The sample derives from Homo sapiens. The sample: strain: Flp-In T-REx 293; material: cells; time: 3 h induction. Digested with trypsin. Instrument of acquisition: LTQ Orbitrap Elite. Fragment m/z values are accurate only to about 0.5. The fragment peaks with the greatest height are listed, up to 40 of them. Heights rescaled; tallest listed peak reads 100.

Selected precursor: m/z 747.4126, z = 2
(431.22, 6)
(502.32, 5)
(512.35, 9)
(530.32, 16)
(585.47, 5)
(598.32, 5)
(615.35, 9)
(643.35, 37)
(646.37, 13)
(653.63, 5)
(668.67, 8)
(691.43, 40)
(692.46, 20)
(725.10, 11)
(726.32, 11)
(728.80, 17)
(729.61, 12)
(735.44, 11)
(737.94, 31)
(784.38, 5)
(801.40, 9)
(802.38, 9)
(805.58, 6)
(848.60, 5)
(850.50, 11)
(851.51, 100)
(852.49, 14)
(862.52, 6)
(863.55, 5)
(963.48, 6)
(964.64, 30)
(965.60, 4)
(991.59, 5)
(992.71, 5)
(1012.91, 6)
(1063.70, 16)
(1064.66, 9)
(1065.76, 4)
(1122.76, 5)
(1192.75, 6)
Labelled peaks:
- y_8, 851.51
- y_9 +I, 964.64
- y_10 +V, 1063.70
- y_11 +E, 1192.75
- y_12²⁺ +L, 653.63
- b_4, 431.22
- b_5 +V, 530.32
- b_6 +I, 643.35
- b_5-H2O, 512.35
- a_5, 502.32
- a_6, 615.35
- p-H2O²⁺, 737.94
- y_8 M+1, 852.49
- y_9 M+1, 965.60
- y_10 M+1, 1064.66
Possible identities:
  MGLEVIPVTSTTNK(+4.03): probable, 90%
Mods: a SILAC label on K14
Intensity explained: 55%
Backbone bonds with an ion: 5 of 13
Protein: Pre-mRNA 3'-end-processing factor FIP1 (FIP1L1, Q6UN15)